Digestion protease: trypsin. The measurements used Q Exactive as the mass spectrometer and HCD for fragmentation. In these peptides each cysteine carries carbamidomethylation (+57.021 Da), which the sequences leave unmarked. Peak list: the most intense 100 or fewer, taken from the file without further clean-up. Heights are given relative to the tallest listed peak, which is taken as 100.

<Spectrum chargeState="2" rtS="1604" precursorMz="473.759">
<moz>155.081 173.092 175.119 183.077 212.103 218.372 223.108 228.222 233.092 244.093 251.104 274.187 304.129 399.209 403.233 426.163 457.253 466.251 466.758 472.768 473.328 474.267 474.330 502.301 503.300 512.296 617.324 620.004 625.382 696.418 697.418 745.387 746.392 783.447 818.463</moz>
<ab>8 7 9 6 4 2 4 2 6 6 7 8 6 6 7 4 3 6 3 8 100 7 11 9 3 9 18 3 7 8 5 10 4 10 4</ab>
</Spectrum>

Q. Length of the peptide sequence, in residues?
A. 8 residues in total.

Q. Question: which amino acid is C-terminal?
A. Arginine, symbol R.

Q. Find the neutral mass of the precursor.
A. M = (m/z − 1.00728) × 2 = 945.503 Da.

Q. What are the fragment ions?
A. 175.119 (y1) | 223.108 (a2) | 233.092 (b2-H2O) | 251.104 (b2) | 304.129 (b3-H2O) | 399.209 (y3) | 512.296 (y4) | 617.324 (b6-H2O) | 625.382 (y5) | 696.418 (y6) | 697.418 (y6 13C) | 783.447 (y7)

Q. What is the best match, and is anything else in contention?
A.
1. YSAIISHR [high]

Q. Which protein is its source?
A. Enolase (eno, O66778), residues 357 to 364.

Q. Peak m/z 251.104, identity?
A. Assignment for m/z 251.104: b2, i.e. the first 2 residues (YS), charge 1+.

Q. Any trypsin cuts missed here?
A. No site was missed.